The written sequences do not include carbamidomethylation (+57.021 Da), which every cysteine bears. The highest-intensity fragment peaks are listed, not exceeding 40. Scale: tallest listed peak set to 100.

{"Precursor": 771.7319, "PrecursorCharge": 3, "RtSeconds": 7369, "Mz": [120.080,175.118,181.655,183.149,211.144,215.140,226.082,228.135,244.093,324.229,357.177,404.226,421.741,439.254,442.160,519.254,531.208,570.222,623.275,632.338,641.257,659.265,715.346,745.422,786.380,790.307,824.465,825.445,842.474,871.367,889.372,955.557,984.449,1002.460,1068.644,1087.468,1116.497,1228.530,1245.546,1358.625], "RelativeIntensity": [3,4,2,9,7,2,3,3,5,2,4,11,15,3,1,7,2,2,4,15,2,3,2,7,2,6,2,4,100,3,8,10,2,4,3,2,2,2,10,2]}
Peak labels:
mz,ion
175.118,y1 +R
404.226,y3 +TQ
519.254,y4 +D
632.338,y5 +L
745.422,y6 +L
842.474,y7 +P
421.741,y7^2
955.557,y8 +I
1068.644,y9 +L
531.208,b6
659.265,b8 +GA
790.307,b9 +M
889.372,b10 +V
1002.460,b11 +L
1116.497,b12 +N
1245.546,b13 +E
1358.625,b14 +L
824.465,y7-H2O
825.445,y7-NH3
442.160,b5-H2O
570.222,b7-H2O
641.257,b8-H2O
871.367,b10-H2O
984.449,b11-H2O
1228.530,b13-NH3
183.149,int. IP-CO
211.144,int. IP
226.082,int. NE-H2O
228.135,int. LN
244.093,int. NE
324.229,int. LIP
357.177,int. LNE
439.254,int. PLLD
Possible identities:
  ASGEDAGAMVLNELIPLLDTQR | high
Mods: none | Chemical formula: C98H165N27O35S | Calculated mass: 2312.1682 Da | Mass error: +2.4 ppm | Bond coverage: 14 of 21 | Source protein: Acyl-CoA:diacylglycerol acyltransferase (Rv0774c, I6Y8R4) | Residues: 152-173 | Measured neutral mass: 2312.174 Da

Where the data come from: The analysed material came from Mycobacterium tuberculosis H37Rv. The proteins were cleaved with trypsin. Mass spectrometer used: Orbitrap Eclipse.